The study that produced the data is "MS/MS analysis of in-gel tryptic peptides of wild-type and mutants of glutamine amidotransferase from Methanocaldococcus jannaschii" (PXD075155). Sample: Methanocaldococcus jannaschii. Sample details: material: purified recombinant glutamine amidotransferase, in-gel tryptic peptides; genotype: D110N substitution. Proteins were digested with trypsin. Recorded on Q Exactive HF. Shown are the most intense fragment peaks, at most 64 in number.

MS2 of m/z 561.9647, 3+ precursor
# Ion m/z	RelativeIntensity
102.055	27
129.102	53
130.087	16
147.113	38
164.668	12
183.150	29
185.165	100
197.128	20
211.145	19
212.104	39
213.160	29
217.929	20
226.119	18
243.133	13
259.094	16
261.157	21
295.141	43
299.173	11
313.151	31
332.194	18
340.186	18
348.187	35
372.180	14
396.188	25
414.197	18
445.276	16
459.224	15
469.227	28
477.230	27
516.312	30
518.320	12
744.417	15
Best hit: IVPNTTPLEEIESNK
Chance of being right: 0.90
Also possible: none found
Modified residues: none
Theoretical neutral mass: 1682.8727 Da
Explained intensity: 60%
Backbone bonds with an ion: 5 of 14
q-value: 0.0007
Protein match: GMP synthase [glutamine-hydrolyzing] subunit A (guaAA, Q58970)
Protein positions: 28-42
Measured neutral mass: 1682.872 Da
Residues the ladder does not order: I1-V2, P3-I11
Peak labels: 147.113 = y1; 261.157 = y2; 348.187 = y3; 477.230 = y4; 213.160 = b2; 129.102 = y1-H2O; 130.087 = y1-NH3; 459.224 = y4-H2O; 185.165 = a2; 295.141 = int(PNT-H2O); 313.151 = int(PNT); 340.186 = int(PLE); 414.197 = int(PNTT); 469.227 = int(PLEE); 102.055 = Imm-E